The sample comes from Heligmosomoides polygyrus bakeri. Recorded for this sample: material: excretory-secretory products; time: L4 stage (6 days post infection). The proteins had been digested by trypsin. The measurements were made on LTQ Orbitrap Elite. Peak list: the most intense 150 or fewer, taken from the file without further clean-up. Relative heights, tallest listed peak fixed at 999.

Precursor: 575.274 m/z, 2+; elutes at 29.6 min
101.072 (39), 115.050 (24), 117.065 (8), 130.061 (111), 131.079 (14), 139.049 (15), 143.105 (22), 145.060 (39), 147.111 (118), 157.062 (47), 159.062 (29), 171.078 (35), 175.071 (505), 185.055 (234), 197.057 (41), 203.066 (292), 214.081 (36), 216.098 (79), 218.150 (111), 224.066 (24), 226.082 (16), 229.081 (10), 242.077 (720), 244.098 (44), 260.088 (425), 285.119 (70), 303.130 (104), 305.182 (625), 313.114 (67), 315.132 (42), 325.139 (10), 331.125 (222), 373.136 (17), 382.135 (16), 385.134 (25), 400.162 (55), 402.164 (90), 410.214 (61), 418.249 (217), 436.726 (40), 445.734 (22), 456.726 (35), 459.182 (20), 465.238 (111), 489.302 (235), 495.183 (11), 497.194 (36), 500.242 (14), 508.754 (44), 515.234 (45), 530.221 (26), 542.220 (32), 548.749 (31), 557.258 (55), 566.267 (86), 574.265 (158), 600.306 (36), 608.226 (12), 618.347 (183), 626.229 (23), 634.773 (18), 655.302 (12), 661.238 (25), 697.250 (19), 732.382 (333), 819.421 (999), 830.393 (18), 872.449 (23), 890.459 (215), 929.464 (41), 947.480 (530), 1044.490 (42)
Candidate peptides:
#1 DSGASNEAISAK [99%]
Modified residues: none | Backbone bonds with an ion: 9 of 11 | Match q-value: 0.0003 | Measured neutral mass: 1148.533 Da | Residues whose order the peaks leave open: D1-S2, A8-I9
Fragment matches: 117.065 = internal-SG-CO; 145.060 = internal-SG; 147.111 = y1; 175.071 = a2; 185.055 = b2-H2O; 203.066 = b2; 216.098 = internal-SGA; 218.150 = y2; 242.077 = b3-H2O; 260.088 = b3; 303.130 = a4; 305.182 = y3; 313.114 = b4-H2O; 315.132 = internal-NEA; 331.125 = b4; 402.164 = internal-ASNE; 410.214 = y8(2+); 436.726 = y9-H2O(2+); 445.734 = y9(2+); 465.238 = y10-H2O(2+); 489.302 = y5; 508.754 = y11-H2O(2+); 566.267 = p-H2O(2+); 618.347 = y6; 661.238 = b7; 732.382 = y7; 819.421 = y8; 872.449 = y9-H2O; 890.459 = y9; 929.464 = y10-H2O; 947.480 = y10